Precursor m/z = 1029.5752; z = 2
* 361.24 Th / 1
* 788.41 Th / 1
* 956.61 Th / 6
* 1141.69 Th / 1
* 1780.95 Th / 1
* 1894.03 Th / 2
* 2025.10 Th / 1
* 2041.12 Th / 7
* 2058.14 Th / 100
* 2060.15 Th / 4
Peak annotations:
  361.24 y(3)
  956.61 y(8)
  1141.69 y(10)
  788.41 b(8)
  1780.95 b(17)-H2O
  1894.03 b(18)-H2O
  2058.14 p
Interpretation: TVTITSNAEGQPTK(+57.02)VLTIK [outside chance]
Measured neutral mass: 2057.136 Da

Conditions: Organism: Flavobacterium johnsoniae. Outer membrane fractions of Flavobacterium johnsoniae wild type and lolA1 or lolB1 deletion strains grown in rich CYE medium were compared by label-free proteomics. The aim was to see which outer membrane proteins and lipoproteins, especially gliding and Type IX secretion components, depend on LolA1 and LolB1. Proteins were cut into peptides with trypsin. Analysis was carried out on timsTOF Pro.